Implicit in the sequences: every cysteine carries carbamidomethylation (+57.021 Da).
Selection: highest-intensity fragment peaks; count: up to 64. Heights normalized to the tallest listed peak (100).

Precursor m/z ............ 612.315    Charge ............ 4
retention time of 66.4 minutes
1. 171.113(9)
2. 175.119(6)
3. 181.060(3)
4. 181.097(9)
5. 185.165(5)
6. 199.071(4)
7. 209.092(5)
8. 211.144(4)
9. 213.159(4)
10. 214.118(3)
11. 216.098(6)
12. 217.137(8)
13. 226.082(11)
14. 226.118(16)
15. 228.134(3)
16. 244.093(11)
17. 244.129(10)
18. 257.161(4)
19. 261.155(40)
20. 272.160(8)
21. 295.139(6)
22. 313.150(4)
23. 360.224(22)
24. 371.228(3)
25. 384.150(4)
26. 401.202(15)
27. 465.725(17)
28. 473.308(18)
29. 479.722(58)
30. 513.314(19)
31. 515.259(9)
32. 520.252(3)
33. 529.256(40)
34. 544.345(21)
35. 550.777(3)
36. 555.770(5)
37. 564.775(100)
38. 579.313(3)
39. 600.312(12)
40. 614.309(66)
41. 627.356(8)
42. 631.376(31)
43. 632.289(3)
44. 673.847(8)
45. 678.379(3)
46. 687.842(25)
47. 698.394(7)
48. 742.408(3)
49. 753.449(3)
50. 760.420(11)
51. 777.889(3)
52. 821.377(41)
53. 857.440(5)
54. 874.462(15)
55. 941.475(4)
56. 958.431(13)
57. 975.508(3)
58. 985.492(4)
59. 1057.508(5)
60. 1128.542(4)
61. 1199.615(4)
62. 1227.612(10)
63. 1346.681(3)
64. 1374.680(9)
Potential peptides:
1) IRYESGDHVAVFPTNESALVNK - 0.99
Modifications: none
Elemental formula: C108H168N30O35
Calculated monoisotopic mass: 2445.2288 Da
Cleavages seen: 14 of 21
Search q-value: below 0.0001
Observed mass: 2445.231 Da
Residues whose order the peaks leave open: I1-D7, N21-K22
Ion assignments: 261.155 is y_2, 360.224 is y_3, 473.308 is y_4, 544.345 is y_5, 631.376 is y_6, 760.420 is y_7, 874.462 is y_8, 975.508 is y_9, 821.377 is b_7, 958.431 is b_8, 479.722 is b_8++, 1057.508 is b_9, 529.256 is b_9++, 1128.542 is b_10, 564.775 is b_10++, 1227.612 is b_11, 614.309 is b_11++, 1374.680 is b_12, 687.842 is b_12++, 244.129 is y_2-NH3, 742.408 is y_7-H2O, 857.440 is y_8-NH3, 520.252 is b_9-H2O++, 555.770 is b_10-H2O++, 777.889 is b_14-H2O++, 1199.615 is a_11, 1346.681 is a_12, 171.113 is internal VA, 185.165 is internal LV-CO, 213.159 is internal LV, 214.118 is internal VN, 216.098 is internal TN, 226.082 is internal NE-H2O, 244.093 is internal NE, 272.160 is internal SAL, 295.139 is internal PTN-H2O, 313.150 is internal PTN, 371.228 is internal SALV, 401.202 is internal ESAL
Probably mixed in: MLVQCMQDQANPQIR/3 at m/z 611.29, with 175.119 is y_1, 513.314 is y_4, 627.356 is y_5, 632.289 is b_5, 698.394 is y_6, 941.475 is y_8

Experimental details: Sample species: Dicentrarchus labrax. Sample details: material: liver; time: 85 days of feeding. Enzyme used for proteolysis: trypsin. Instrument = Q Exactive.